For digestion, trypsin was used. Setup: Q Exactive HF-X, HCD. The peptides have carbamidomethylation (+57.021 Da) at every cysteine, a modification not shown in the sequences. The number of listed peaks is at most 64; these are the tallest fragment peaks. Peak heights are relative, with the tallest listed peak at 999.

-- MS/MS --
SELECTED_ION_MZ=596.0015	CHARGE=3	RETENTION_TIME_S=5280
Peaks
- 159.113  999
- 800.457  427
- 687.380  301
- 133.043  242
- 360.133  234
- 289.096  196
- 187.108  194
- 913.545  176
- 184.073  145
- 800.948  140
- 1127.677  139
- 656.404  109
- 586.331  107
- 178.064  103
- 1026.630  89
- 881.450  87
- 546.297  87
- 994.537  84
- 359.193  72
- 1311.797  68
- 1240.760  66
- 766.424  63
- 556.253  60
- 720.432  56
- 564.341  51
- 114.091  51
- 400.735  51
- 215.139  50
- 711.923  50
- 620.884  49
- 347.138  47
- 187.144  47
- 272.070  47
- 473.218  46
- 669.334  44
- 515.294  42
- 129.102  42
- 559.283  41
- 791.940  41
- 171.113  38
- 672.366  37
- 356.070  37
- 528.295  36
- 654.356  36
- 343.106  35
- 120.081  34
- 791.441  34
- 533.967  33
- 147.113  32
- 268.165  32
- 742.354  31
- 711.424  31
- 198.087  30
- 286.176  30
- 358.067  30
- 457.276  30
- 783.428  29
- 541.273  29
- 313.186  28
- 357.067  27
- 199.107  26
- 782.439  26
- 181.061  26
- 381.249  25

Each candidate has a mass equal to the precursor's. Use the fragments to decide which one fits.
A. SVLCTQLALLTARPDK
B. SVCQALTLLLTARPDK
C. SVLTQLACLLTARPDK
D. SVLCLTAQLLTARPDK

The answer is B. Matched b and y ions by option: 10 for A, 19 for B, 10 for C and 10 for D.

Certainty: near certain
Matched peaks: 159.113 is a2; 800.457 is y7; 687.380 is y6; 133.043 is Imm-C(cam); 360.133 is int(CQA); 289.096 is int(CQ); 187.108 is b2; 913.545 is y8; 1127.677 is y10; 656.404 is y12++; 586.331 is y5; 1026.630 is y9; 359.193 is y3; 1311.797 is y12; 1240.760 is y11; 720.432 is y13++; 564.341 is y10++; 400.735 is y7++; 215.139 is int(LT); 711.923 is y13-NH3++; 620.884 is y11++; 347.138 is b3; 187.144 is int(LT-CO); 473.218 is int(CQAL); 515.294 is y4; 129.102 is y1-H2O; 791.940 is y14-NH3++; 791.441 is y14-H2O++; 533.967 is y14+++; 147.113 is y1; 268.165 is int(ALT-H2O); 742.354 is b7-H2O; 711.424 is y13-H2O++; 286.176 is int(ALT); 457.276 is y8++; 783.428 is y7-NH3; 313.186 is int(QAL)